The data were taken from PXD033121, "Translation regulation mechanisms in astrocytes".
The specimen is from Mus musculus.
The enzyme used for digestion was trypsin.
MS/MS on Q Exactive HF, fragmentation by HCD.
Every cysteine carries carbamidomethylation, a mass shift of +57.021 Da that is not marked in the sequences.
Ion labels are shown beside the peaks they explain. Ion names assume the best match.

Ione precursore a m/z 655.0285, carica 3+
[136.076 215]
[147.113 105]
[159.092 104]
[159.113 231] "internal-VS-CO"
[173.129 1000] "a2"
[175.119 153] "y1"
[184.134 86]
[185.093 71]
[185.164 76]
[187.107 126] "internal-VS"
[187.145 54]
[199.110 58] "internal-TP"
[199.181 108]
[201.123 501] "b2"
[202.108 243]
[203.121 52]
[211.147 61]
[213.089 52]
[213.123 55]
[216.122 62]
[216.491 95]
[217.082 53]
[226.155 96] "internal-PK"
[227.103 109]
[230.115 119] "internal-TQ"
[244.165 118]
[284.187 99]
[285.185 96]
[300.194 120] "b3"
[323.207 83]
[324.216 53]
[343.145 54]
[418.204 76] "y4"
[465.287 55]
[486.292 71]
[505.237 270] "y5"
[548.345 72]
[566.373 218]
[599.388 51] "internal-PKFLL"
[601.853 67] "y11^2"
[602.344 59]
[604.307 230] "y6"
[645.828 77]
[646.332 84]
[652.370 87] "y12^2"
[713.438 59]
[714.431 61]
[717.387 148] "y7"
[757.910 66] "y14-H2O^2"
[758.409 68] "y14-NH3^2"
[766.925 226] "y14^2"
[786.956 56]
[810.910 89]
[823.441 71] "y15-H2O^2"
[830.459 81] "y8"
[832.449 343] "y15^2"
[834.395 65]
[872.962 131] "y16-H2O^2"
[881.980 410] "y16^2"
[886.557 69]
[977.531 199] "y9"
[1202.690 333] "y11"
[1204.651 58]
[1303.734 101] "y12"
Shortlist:
- SIVMTQTPKFLLVSAGDR	99%
Precursor error: +1.4 ppm
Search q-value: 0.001
From protein: Immunoglobulin kappa variable 6-32 (Igkv6-32, A0A140T8N9)
Protein positions: 21-38
Taxon: Mus musculus
Cleavage: one end was not made by the enzyme
Residues whose order the peaks leave open: S1-I2, T5-Q6, P8-K9, A15-D17